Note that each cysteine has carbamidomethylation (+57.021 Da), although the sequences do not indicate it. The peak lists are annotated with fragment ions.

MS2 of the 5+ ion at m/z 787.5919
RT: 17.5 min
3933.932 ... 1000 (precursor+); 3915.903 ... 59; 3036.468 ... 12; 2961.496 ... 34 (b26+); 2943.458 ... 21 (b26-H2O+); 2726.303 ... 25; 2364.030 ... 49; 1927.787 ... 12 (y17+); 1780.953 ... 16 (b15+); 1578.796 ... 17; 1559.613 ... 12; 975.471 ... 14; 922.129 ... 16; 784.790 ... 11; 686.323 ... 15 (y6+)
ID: RLPELMSLLRDDDILILTADHGCDPTWTGTDHTR (confidence 0.60); alternatively something unlisted (confidence 0.40)

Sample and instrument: Species: Escherichia coli. Experimental condition: material: affinity-purified GFP-mCherry reporter protein; extract: trypsin and chymotrypsin digest. Enzyme: trypsin. The mass spectrometer used for acquisition was timsTOF Pro.